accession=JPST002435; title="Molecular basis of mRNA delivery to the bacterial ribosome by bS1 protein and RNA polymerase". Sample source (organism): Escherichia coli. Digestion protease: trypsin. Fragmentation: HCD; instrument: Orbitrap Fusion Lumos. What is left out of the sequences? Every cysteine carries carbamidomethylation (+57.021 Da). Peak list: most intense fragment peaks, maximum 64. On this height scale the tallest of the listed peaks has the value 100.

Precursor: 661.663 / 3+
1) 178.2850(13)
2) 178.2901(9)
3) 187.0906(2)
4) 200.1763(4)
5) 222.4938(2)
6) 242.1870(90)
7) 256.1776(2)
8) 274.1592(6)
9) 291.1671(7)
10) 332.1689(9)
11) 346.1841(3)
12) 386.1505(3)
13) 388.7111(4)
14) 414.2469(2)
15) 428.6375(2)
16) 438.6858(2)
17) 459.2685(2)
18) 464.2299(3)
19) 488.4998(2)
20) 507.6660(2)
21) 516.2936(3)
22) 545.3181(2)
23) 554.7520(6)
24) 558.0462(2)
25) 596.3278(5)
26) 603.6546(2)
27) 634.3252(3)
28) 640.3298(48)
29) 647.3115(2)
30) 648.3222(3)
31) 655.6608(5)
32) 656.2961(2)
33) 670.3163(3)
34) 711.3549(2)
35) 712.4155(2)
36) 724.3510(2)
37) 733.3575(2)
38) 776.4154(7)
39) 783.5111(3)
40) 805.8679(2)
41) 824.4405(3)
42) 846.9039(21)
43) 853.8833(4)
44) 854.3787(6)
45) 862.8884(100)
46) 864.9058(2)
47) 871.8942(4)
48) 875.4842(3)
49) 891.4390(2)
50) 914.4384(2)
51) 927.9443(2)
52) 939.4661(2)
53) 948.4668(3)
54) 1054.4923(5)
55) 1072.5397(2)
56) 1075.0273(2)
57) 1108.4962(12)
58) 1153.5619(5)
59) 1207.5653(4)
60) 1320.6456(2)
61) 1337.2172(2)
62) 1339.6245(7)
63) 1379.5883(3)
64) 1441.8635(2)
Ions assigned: 640.33 = prec-CH4SO+++ | 846.90 = b14++ | 1108.50 = y10+ | 332.17 = b5++ | 776.42 = b6+ | 291.17 = y3+ | 554.75 = y10++ | 655.66 = prec-H2O+++ | 1207.57 = b10+ | 388.71 = b6++ | 948.47 = y9+ | 875.48 = b7+ | 648.32 = y6+ | 516.29 = b4+ | 1320.65 = y12+ | 891.44 = y8+ | 712.42 = b6-CH4SO+ | 256.18 = b2+
Putative peptide: RVPYM[Oxidation]LVCGDKEVESGK [99%]
Molecular formula: C84H139N23O28S2
Theoretical neutral mass: 1981.9601 Da
Cleavages seen: 10 of 16
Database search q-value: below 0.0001
Organism: Escherichia coli
Measured neutral mass: 1981.967 Da
Order not fixed by the main ion series: R1-V2, P3-Y4, E12-E14, S15-K17